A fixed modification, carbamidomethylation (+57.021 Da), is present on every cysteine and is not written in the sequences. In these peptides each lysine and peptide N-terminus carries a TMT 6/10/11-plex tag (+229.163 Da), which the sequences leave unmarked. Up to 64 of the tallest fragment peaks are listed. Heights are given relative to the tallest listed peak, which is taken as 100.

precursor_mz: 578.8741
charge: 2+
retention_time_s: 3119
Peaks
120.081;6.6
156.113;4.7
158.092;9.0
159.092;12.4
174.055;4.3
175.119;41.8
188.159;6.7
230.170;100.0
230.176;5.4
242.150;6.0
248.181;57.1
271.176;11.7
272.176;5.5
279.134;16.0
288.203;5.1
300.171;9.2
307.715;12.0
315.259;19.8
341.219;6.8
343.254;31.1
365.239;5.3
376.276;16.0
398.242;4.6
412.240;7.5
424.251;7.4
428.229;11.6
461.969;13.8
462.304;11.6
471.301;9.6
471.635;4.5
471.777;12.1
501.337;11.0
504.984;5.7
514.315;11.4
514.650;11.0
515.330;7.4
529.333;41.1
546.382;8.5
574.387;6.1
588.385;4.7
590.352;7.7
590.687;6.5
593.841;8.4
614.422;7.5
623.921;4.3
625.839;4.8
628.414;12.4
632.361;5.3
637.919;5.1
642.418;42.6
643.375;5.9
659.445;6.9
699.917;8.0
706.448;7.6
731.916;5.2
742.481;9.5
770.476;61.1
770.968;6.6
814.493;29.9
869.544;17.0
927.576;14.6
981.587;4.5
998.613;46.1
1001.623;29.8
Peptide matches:
1) LWLQVLR | 0.99
Monoisotopic mass: 1155.7331 Da
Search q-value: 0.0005
Observed mass: 1155.734 Da
Order not fixed by the main ion series: none
Explained peaks:
mz,ion
175.119,y1 +R
288.203,y2 +L
515.330,y4 +QV
628.414,y5 +L
814.493,y6 +W
343.254,b1 +L
529.333,b2 +W
642.418,b3 +L
770.476,b4 +Q
869.544,b5 +V
158.092,y1-NH3
271.176,y2-NH3
315.259,a1
501.337,a2
614.422,a3
742.481,a4
341.219,LQV internal
428.229,WLQ internal
159.092,W immonium
230.170,whole tag

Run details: The sample was sourced from Rattus norvegicus. Conditions of this sample: material: whole brain. Protein cleavage by trypsin. Mass spectrometer Orbitrap Fusion, fragmentation HCD.